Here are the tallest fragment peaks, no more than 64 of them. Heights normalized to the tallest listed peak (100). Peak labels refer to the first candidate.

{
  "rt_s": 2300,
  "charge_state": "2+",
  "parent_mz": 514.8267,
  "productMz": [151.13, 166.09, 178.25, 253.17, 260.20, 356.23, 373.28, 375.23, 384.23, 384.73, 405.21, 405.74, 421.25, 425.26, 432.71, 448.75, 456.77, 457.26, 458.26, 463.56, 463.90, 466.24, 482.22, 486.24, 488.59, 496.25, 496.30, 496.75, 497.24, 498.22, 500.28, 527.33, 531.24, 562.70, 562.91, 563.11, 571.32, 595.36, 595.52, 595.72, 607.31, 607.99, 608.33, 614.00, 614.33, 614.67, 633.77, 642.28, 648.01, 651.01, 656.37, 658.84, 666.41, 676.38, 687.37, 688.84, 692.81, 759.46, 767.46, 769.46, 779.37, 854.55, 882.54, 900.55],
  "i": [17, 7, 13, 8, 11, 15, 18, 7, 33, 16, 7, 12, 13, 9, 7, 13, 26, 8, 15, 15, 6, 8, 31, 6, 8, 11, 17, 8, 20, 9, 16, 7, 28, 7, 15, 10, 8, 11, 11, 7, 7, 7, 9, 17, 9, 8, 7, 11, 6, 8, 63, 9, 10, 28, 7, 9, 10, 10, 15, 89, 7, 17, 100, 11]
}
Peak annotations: 253.17 b2-NH3; 260.20 y2; 373.28 y3; 527.33 b5; 656.37 b6; 759.46 y7; 769.46 b7; 854.55 a8; 882.54 b8
Assignment: IRSGLELLK 0.99
Modifications: none
Monoisotopic mass: 1027.6390 Da
Precursor mass error: -0.1 ppm
Organism: Homo sapiens

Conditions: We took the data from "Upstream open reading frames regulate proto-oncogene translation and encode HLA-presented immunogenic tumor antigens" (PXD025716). The biological source of the sample is Homo sapiens. Sample conditions: material: CD34-enriched hematopoietic progenitor cells from mobilized blood; clinical group: benign (no hematological malignancy); extract: HLA class I peptides (W6/32 immunoaffinity); method: nano-LC-MS/MS, Orbitrap Fusion Lumos, CID, positive. Enzyme: none (no digestion step). Fragmentation technique: CID.